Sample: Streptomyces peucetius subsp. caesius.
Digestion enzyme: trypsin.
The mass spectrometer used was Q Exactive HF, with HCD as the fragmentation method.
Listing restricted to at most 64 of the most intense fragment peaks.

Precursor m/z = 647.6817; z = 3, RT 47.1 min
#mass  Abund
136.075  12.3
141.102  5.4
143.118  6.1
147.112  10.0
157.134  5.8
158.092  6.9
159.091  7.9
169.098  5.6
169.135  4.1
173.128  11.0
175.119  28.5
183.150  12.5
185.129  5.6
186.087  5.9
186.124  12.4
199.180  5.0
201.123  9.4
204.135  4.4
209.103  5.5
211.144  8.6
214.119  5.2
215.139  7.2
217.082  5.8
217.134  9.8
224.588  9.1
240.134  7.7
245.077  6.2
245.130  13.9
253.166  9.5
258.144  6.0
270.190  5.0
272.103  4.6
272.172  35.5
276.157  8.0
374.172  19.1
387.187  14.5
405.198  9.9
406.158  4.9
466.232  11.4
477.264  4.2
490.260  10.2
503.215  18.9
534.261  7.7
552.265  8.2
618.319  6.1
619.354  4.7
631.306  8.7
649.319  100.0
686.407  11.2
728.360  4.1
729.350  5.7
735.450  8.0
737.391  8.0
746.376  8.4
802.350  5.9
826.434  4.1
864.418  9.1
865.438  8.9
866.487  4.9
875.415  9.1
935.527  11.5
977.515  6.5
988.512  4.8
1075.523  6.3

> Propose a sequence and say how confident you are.
1. LRPPLSAMSLEQQSLDR (99%)

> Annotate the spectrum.
- 158.092: y1-NH3
- 175.119: y1
- 253.166: b2-NH3
- 270.190: b2
- 477.264: b9++
- 490.260: y4
- 618.319: y5
- 728.360: y6-H2O
- 729.350: y6-NH3
- 735.450: b7
- 746.376: y6
- 826.434: b15++
- 866.487: b8
- 875.415: y7
- 988.512: y8
- 1075.523: y9

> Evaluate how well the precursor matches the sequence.
A theoretical m/z of 647.6789 puts the error at +4.3 ppm.

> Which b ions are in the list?
b2, b7, b8, b9 and b15.